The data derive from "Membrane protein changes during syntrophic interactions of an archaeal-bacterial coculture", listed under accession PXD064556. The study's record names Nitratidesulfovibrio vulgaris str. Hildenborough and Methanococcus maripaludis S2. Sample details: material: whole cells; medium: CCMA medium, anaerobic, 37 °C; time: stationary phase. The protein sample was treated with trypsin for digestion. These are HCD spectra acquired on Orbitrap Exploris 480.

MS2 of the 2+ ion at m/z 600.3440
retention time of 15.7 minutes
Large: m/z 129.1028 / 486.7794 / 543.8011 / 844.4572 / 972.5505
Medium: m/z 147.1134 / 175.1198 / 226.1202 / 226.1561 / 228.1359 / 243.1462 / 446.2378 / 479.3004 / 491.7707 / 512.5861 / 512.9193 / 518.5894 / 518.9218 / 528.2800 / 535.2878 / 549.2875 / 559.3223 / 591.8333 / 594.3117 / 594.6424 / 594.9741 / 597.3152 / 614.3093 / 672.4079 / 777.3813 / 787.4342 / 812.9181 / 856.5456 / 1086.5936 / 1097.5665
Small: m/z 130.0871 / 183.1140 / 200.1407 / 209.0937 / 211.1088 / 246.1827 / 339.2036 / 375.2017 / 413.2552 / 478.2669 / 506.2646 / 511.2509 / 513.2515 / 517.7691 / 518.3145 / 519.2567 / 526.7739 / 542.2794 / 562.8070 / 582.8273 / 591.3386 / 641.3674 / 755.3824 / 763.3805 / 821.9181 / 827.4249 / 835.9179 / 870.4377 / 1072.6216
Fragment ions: {"175.1198": "y1 +R", "375.2017": "y3 +AE", "446.2378": "y4 +A", "559.3223": "y5 +L", "672.4079": "y6 +I", "787.4342": "y7 +D", "844.4572": "y8 +G", "972.5505": "y9 +K", "486.7794": "y9++", "1086.5936": "y10 +N", "543.8011": "y10++", "228.1359": "b2 +IN", "413.2552": "b4 +KG", "528.2800": "b5 +D", "641.3674": "b6 +I", "827.4249": "y8-NH3", "478.2669": "y9-NH3++", "535.2878": "y10-NH3++", "211.1088": "b2-NH3", "339.2036": "b3-NH3", "511.2509": "b5-NH3", "200.1407": "a2", "591.3386": "parent-H2O++", "591.8333": "parent-NH3++", "243.1462": "int NK"}
Candidate: INKGDILAAER
Conf.: 99%
PTMs: none | Formula: C51H90N16O17 | Theoretical neutral mass: 1198.6670 Da | Precursor mass error: +5.4 ppm | Backbone bonds with an ion: 9 of 10 | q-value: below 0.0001 | Source protein: Phosphoenolpyruvate synthase (DVU_1833, Q72B07) | Protein's organism: Nitratidesulfovibrio vulgaris | Observed mass: 1198.673 Da